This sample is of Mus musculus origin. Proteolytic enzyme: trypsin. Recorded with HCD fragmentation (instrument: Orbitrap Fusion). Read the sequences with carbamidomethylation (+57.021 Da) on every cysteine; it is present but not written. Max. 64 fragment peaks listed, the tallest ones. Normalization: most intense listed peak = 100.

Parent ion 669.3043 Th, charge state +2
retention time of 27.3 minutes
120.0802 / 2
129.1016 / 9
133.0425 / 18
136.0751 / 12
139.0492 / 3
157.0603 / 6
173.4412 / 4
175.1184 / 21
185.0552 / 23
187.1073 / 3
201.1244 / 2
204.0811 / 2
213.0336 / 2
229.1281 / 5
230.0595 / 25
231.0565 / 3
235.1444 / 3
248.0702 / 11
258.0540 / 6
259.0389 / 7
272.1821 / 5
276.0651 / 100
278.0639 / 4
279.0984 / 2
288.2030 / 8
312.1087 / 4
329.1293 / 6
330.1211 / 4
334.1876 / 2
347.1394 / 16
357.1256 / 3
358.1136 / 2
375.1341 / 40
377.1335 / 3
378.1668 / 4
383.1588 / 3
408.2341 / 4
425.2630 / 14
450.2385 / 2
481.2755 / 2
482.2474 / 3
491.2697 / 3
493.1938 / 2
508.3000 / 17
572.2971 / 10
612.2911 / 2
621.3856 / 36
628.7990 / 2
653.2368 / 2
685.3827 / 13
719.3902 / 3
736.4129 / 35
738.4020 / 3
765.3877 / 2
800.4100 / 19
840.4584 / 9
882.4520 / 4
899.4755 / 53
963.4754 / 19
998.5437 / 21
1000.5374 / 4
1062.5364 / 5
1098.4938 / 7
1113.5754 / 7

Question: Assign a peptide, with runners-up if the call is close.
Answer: CDVYDIM(ox)HLR (prob. 99%)

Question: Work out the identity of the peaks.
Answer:
175.12,y1
288.20,y2
425.26,y3
572.30,y4
685.38,y5
800.41,y6
963.48,y7
482.25,y7++
1062.54,y8
276.07,b2
375.13,b3
408.23,y3-NH3
508.30,y4-CH4SO
621.39,y5-CH4SO
736.41,y6-CH4SO
899.48,y7-CH4SO
450.24,y7-CH4SO++
998.54,y8-CH4SO
1113.58,y9-CH4SO
258.05,b2-H2O
357.13,b3-H2O
133.04,a1
248.07,a2
347.14,a3
279.10,int YD
378.17,int DVY
493.19,int DVYD
136.08,Y immonium

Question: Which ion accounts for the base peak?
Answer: Ion b2 is the peak at m/z 276.0651: the first 2 residues (CD), charge 1+.

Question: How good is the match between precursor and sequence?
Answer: m/z calculated: 669.3025. Resulting error: +2.7 ppm.

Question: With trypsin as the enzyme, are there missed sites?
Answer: Missed cleavages: none.